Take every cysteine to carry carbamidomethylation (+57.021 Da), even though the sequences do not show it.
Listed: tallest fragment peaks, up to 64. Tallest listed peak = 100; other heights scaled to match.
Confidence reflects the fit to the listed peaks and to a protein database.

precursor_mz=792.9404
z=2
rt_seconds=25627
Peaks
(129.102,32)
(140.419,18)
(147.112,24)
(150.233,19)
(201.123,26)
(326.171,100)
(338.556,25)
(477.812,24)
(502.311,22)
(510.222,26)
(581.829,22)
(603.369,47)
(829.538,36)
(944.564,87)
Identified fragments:
129.102	y(1)-H2O
147.112	y(1)
326.171	b(3)
510.222	b(5)-H2O
603.369	y(5)
829.538	y(7)
944.564	y(8)
Potential peptides:
1. (pyro)-QLTSDIDLITEILK	90%
Modifications: cyclisation to pyroglutamate on the N-terminus | Elemental formula: C71H121N15O25 | Theoretical neutral mass: 1583.8658 Da | Error: +0.3 ppm | Explained intensity: 69% | Bond coverage: 5 of 13 | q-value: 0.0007 | Residues whose order the peaks leave open: Q1-T3, S4-I6, T10-L13

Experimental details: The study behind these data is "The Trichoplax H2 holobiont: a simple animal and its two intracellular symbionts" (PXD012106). The biological material was derived from Trichoplax sp. H2. The digestion used trypsin. Fragmentation by HCD; spectra measured on Q Exactive.